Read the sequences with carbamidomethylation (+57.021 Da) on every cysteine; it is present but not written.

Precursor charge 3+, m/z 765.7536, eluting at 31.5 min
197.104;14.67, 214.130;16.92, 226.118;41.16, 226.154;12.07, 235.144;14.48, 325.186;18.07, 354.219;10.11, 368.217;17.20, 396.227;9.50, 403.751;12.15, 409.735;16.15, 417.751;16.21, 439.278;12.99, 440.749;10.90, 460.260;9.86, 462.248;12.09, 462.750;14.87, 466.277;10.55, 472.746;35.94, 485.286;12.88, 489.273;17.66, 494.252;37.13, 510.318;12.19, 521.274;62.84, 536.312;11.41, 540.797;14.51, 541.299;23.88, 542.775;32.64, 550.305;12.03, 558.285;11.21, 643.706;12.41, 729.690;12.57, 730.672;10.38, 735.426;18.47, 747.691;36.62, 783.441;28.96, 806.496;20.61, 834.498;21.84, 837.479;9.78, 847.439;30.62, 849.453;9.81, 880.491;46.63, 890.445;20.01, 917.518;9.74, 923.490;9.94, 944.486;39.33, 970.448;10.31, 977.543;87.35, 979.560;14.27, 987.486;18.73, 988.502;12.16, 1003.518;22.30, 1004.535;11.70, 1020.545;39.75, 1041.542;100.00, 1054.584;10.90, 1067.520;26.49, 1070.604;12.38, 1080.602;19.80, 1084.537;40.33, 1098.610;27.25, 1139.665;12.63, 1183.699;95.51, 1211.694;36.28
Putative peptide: GRPKAPQVYTIPPPK[Carbamyl]EQM[Oxidation]AK (fair) / GRPKAPQVYTIPPPKEQM[Oxidation]AK[Carbamyl] (speculative)
Same sequence; the site is what is uncertain.
Measured neutral mass: 2294.239 Da
Fragment assignments (top candidate):
197.104;14.67 = b2-NH3, 214.130;16.92 = b2, 226.118;41.16 = unknown, 226.154;12.07 = unknown, 235.144;14.48 = unknown, 325.186;18.07 = int PQV, 354.219;10.11 = unknown, 368.217;17.20 = b7++, 396.227;9.50 = int APQV, 403.751;12.15 = unknown, 409.735;16.15 = unknown, 417.751;16.21 = b8++, 439.278;12.99 = b4, 440.749;10.90 = unknown, 460.260;9.86 = unknown, 462.248;12.09 = y8-CH4SO++, 462.750;14.87 = unknown, 466.277;10.55 = unknown, 472.746;35.94 = unknown, 485.286;12.88 = unknown, 489.273;17.66 = unknown, 494.252;37.13 = y8++, 510.318;12.19 = b5, 521.274;62.84 = unknown, 536.312;11.41 = unknown, 540.797;14.51 = b10-H2O++, 541.299;23.88 = b10-NH3++, 542.775;32.64 = y9++, 550.305;12.03 = unknown, 558.285;11.21 = y5-CH4SO, 643.706;12.41 = unknown, 729.690;12.57 = unknown, 730.672;10.38 = unknown, 735.426;18.47 = b7, 747.691;36.62 = unknown, 783.441;28.96 = unknown, 806.496;20.61 = a8, 834.498;21.84 = b8, 837.479;9.78 = b15++, 847.439;30.62 = unknown, 849.453;9.81 = unknown, 880.491;46.63 = unknown, 890.445;20.01 = y7, 917.518;9.74 = unknown, 923.490;9.94 = y8-CH4SO, 944.486;39.33 = unknown, 970.448;10.31 = y8-NH3, 977.543;87.35 = unknown, 979.560;14.27 = b9-H2O, 987.486;18.73 = y8, 988.502;12.16 = unknown, 1003.518;22.30 = unknown, 1004.535;11.70 = unknown, 1020.545;39.75 = y9-CH4SO, 1041.542;100.00 = y18++, 1054.584;10.90 = unknown, 1067.520;26.49 = y9-NH3, 1070.604;12.38 = a10, 1080.602;19.80 = b10-H2O, 1084.537;40.33 = y9, 1098.610;27.25 = b10, 1139.665;12.63 = unknown, 1183.699;95.51 = a11, 1211.694;36.28 = b11

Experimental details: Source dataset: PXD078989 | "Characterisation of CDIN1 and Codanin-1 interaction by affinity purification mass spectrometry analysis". Sample organism: Homo sapiens. Recorded for this sample: strain: HUDEP-2. The proteins were cleaved with trypsin. Fragmentation by HCD; spectra measured on Q Exactive.